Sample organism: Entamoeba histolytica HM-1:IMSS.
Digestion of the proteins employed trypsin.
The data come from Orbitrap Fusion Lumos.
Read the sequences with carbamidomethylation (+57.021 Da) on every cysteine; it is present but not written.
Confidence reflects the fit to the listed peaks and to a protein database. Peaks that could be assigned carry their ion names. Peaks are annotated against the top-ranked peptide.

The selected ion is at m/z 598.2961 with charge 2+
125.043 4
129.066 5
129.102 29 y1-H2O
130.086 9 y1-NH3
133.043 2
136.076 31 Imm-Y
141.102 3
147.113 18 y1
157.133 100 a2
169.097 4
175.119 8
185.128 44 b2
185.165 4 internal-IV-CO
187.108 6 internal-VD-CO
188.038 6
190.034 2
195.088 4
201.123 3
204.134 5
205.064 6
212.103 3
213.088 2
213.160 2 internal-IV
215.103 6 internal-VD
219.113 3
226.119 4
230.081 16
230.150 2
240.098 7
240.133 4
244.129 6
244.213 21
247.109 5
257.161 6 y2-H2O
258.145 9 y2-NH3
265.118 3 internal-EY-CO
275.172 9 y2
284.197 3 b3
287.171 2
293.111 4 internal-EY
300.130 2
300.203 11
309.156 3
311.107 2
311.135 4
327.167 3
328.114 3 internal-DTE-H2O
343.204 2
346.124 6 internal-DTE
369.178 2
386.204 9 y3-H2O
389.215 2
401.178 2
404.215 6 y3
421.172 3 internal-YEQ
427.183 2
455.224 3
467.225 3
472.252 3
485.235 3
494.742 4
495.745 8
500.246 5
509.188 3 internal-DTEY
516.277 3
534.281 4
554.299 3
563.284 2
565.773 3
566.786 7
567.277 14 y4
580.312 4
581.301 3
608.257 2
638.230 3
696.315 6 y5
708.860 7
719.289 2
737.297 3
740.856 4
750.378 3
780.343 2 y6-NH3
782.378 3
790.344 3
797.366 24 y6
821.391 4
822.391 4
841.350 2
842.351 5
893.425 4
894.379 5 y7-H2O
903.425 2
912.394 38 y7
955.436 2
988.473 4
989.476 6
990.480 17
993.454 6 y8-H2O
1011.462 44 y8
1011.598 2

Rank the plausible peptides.
#1 AIVDTEYEQK - very strong, 99%

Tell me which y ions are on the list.
y1, y2, y3, y4, y5, y6, y7 and y8.